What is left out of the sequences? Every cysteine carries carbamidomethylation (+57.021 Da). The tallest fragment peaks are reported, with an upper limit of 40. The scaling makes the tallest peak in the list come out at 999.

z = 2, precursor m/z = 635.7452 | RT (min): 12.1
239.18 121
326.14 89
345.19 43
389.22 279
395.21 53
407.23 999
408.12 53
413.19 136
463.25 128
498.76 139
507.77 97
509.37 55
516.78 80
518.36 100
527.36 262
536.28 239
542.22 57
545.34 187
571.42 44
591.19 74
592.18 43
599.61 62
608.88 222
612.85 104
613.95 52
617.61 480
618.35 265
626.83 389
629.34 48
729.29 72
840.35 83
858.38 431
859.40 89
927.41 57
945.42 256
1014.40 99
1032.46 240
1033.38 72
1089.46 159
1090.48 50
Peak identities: [(239.18, "y2+ +GY"), (326.14, "y3+ +S"), (413.19, "y4+ +S"), (542.22, "y5+ +Q(deam)"), (629.34, "y6+ +S"), (729.29, "b8+"), (858.38, "b9+ +Q(deam)"), (945.42, "b10+ +S"), (1032.46, "b11+ +S"), (516.78, "b11++"), (1089.46, "b12+ +G"), (545.34, "b12++"), (395.21, "y4-H2O+"), (840.35, "b9-H2O+"), (927.41, "b10-H2O+"), (1014.40, "b11-H2O+"), (626.83, "prec-H2O++"), (859.40, "b9+ isotope"), (1033.38, "b11+ isotope"), (1090.48, "b12+ isotope")]
Ranked matches:
- GQ(deam)HSSGSSQ(deam)SSGY 85%
- none of these 15%
Modifications: deamidation on Q2 and deamidation on Q9
Intensity explained: 43%
Cleavages seen: 6 of 12
Protein match: Filaggrin-2 (FLG2, Q5D862)
Neutral mass: 1269.476 Da
Order taken from the database: G1-S7

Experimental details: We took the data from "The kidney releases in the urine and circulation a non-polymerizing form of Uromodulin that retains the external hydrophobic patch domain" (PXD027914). The sample is from Homo sapiens. Experimental condition: method: Orbitrap Fusion Lumos, chymotrypsin digest, CID. Enzyme used for proteolysis: chymotrypsin. The peptide ions were fragmented by CID. Fragment masses are of low resolution, good to about 0.5 m/z.